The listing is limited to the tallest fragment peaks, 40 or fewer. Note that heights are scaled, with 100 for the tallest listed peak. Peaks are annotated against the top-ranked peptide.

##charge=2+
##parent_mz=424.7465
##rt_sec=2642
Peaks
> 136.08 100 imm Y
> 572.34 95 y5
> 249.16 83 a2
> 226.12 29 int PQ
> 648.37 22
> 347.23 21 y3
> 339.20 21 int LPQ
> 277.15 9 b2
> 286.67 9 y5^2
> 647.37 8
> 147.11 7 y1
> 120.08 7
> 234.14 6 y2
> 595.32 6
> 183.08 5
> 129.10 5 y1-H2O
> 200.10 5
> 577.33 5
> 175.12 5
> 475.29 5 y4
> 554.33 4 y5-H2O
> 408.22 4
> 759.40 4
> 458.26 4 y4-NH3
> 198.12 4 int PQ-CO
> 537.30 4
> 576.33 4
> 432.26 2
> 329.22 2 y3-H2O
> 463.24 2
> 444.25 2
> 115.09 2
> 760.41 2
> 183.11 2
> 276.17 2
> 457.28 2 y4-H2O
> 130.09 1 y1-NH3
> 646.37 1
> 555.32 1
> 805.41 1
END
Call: YLPQLSK
Assignment confidence: 99%
Close rivals: -
Modifications: none; Theoretical neutral mass: 847.4804 Da; Precursor mass error: -2.2 ppm; Intensity explained: 81%; Bond coverage: 5 of 6; Protein: Uncharacterized protein (VC_0913, Q9KTI9); Protein's organism: Vibrio cholerae; Precursor neutral mass: 847.478 Da

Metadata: The sample material stems from Vibrio cholerae O1 biovar El Tor str. N16961. Sample conditions: material: cell lysate immunoprecipitate; genotype: wild type with SPA-tagged vcdP over-expression plasmid; treatment: anti-FLAG pull-down; medium: LB; time: mid-log phase. Peptides were generated by digestion with trypsin. The measurements used Q Exactive Plus as the mass spectrometer and HCD for fragmentation.